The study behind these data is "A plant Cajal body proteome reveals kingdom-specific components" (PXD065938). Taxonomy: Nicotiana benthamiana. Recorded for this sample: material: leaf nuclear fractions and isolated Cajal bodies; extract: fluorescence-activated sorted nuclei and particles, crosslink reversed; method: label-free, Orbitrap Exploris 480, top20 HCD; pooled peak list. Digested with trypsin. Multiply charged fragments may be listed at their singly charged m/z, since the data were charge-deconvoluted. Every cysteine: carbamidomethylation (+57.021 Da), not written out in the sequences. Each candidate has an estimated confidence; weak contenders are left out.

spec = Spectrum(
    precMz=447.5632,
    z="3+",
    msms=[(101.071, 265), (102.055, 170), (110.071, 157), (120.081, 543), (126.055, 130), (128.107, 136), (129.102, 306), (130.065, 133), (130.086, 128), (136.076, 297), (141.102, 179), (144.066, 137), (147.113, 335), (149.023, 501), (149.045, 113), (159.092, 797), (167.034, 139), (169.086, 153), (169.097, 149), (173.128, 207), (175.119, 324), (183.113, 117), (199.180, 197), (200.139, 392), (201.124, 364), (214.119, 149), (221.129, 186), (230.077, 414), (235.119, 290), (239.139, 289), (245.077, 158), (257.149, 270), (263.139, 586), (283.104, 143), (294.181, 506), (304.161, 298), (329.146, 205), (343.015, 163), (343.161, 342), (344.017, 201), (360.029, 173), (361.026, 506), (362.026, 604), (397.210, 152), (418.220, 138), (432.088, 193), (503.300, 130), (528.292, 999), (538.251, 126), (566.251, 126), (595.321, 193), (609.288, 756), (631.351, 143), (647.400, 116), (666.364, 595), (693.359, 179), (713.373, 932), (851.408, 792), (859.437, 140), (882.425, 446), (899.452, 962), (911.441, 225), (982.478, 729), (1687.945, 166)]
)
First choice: VNDLWGQPHFK [99%]
Chemical formula: C63H89N17O16
Calculated mass: 1339.6673 Da
Precursor error: +0.3 ppm
Interpreted peaks: 528.292 = y4, 899.452 = y7, 713.373 = y6, 159.092 = immonium W, 120.081 = immonium F, 294.181 = y2, 882.425 = y7-NH3, 343.161 = int NDL, 147.113 = y1, 129.102 = y1-H2O, 101.071 = immonium Q, 329.146 = b3, 110.071 = immonium H, 214.119 = b2, 130.086 = y1-NH3